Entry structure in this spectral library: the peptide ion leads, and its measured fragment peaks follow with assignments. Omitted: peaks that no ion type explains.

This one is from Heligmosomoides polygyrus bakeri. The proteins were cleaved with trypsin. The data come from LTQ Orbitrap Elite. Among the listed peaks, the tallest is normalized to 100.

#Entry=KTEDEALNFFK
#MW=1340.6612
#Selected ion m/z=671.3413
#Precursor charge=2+
ProductMz | I(rel) | assignment
--- | --- | ---
129.102 | 100 | y1-H2O
1213.575 | 84 | y10
120.080 | 76 | Imm-F
662.330 | 71 | precursor-H2O^2
1112.528 | 55 | y9
294.181 | 49 | y2
147.113 | 37 | y1
1048.499 | 37 | b9
901.424 | 36 | b8
1195.563 | 27 | b10
868.460 | 24 | y7
983.486 | 24 | y8
555.294 | 20 | y4
441.250 | 19 | y3
739.418 | 15 | y6
474.221 | 15 | b4
674.302 | 12 | b6
359.195 | 6 | b3
How sure: good

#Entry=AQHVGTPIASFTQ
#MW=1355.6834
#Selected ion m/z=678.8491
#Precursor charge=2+
ProductMz | I(rel) | assignment
--- | --- | ---
248.124 | 100 | y2
147.076 | 65 | y1
594.300 | 35 | b6
120.080 | 33 | Imm-F
875.474 | 25 | b9
337.162 | 22 | b3
944.495 | 22 | b10-H2O
436.231 | 21 | b4
962.506 | 20 | b10
804.436 | 20 | b8
130.049 | 18 | y1-NH3
472.752 | 17 | b10-H2O^2
1109.574 | 15 | b11
1091.563 | 15 | b11-H2O
576.289 | 12 | b6-H2O
395.194 | 10 | y3
1210.621 | 9 | b12
231.098 | 9 | y2-NH3
438.241 | 9 | b9^2
669.844 | 8 | precursor-H2O^2
464.213 | 8 | y4-H2O
1192.610 | 7 | b12-H2O
377.183 | 7 | y3-H2O
346.178 | 6 | b7^2
763.401 | 6 | y7
493.253 | 6 | b5
402.723 | 6 | b8^2
570.298 | 5 | y11-H2O^2
1081.578 | 5 | a11
546.286 | 5 | b11-H2O^2
235.106 | 5 | int(SF)
535.252 | 5 | y5-H2O
553.263 | 4 | y5
110.071 | 4 | Imm-H
776.442 | 4 | a8
745.393 | 4 | y7-H2O
596.810 | 4 | b12-H2O^2
566.305 | 4 | a6
237.135 | 4 | int(HV)
207.113 | 4 | int(SF-CO)
282.181 | 3 | int(PIA)
857.461 | 3 | b9-H2O
847.479 | 3 | a9
200.103 | 2 | b2
How sure: firm

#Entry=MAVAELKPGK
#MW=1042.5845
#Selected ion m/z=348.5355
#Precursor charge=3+
ProductMz | I(rel) | assignment
--- | --- | ---
742.446 | 100 | y7
301.187 | 81 | y3
129.101 | 65 | y1-H2O
104.052 | 63 | Imm-M
371.726 | 37 | y7^2
671.410 | 34 | y6
147.112 | 27 | y1
542.367 | 25 | y5
203.088 | 22 | b2
421.260 | 19 | y8^2
429.283 | 17 | y4
201.086 | 15 | int(AE)
456.779 | 11 | y9^2
How sure: firm